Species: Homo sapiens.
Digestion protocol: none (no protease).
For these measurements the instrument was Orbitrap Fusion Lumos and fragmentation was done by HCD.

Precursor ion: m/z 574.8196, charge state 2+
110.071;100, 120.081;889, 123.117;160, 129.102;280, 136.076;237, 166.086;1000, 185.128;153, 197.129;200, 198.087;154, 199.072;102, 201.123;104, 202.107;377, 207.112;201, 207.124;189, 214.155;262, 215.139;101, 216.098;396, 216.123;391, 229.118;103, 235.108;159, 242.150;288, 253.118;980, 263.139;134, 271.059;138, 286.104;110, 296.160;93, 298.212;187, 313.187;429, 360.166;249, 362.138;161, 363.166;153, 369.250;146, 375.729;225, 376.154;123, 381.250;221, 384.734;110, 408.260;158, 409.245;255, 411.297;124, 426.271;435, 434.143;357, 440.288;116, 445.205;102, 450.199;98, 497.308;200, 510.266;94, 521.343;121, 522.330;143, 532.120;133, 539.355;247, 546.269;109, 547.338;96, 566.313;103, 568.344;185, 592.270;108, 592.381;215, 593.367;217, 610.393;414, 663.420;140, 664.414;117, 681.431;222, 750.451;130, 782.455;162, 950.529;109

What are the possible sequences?
QLALIAASQSF, 99%

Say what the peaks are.
166.09 = y1; 253.12 = y2; 120.08 = immonium F; 426.27 = b4; 313.19 = b3; 610.39 = b6; 216.10 = int. SQ; 242.15 = b2; 214.16 = a2; 409.25 = b4-NH3; 539.36 = b5; 681.43 = b7; 593.37 = b6-NH3; 592.38 = b6-H2O; 298.21 = int. LAL; 235.11 = y2-H2O; 408.26 = b4-H2O; 198.09 = int. SQ-H2O; 185.13 = int. LA; 363.17 = y3-H2O; 369.25 = int. ALIA; 522.33 = b5-NH3; 663.42 = b7-H2O; 750.45 = b8-H2O; 411.30 = int. LALI; 521.34 = b5-H2O; 592.27 = y6-H2O; 450.20 = y4-H2O; 296.16 = b3-NH3

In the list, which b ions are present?
b2, b3, b4, b5, b6 and b7.

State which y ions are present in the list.
y1 and y2.